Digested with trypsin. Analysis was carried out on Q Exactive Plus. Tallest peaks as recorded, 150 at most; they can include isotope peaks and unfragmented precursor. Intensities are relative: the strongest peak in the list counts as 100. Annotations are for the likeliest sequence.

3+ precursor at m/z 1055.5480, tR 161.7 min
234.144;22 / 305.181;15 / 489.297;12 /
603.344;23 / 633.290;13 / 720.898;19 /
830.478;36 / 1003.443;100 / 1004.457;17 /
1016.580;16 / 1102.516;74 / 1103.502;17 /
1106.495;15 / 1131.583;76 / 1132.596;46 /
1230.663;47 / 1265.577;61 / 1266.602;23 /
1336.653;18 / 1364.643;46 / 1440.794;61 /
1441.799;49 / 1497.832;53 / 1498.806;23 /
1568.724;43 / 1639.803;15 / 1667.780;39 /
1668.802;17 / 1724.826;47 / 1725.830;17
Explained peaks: 1003.443 b8, 1131.583 y11, 1102.516 b9, 1440.794 y14, 1265.577 b10, 1497.832 y15, 1441.799 y14 iso1, 1230.663 y12, 1724.826 b15, 1364.643 b11, 1568.724 b13, 1667.780 b14, 830.478 y8, 603.344 y6, 234.144 y2, 720.898 y14^2, 1336.653 a11, 1725.830 b15 iso1, 1016.580 y10, 1639.803 a14, 305.181 y3, 633.290 b10^2, 489.297 y5
Candidate: NPREDYLDVYVFGVGPLVDSVNINALASK
Reliability: 99%
Modified residues: none
Mass error: +1.0 ppm
Order taken from the database: N1-D8, F12-G13, P16-L17, S20-V21, N22-I23, A25-L26, S28-K29